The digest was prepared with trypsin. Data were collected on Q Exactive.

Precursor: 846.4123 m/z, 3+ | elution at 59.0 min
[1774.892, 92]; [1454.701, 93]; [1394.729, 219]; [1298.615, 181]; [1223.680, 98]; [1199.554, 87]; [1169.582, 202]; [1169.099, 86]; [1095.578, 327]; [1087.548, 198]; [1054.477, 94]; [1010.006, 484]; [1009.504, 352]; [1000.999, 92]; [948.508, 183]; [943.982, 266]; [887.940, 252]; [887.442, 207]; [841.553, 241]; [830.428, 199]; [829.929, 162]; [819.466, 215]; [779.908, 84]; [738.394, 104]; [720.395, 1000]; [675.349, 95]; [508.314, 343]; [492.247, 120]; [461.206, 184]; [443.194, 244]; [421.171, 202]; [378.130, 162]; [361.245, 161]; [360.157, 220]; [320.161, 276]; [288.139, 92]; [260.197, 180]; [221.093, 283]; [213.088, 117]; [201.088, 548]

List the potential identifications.
AEYGVMLDTYGNKFEVPDFTIK, probability 0.99

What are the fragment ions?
{"y6": 720.40, "b2": 201.09, "y17++ 13C": 1010.01, "y17++": 1009.50, "y4": 508.31, "y9": 1095.58, "int(YG)": 221.09, "int(YGV)": 320.16, "y16++": 943.98, "y15++ 13C": 887.94, "int(MLD)": 360.16, "y12": 1394.73, "y7": 819.47, "y15++": 887.44, "b4": 421.17, "y14++ 13C": 830.43, "y19++": 1087.55, "int(MLDT)": 461.21, "y8": 948.51, "y2": 260.20, "y14++": 829.93, "y3": 361.25, "int(PD)": 213.09, "y10": 1223.68, "int(GVM)": 288.14, "y17-NH3++": 1001.00}

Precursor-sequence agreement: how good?
Error in ppm: -1.8 (calculated m/z 846.4138).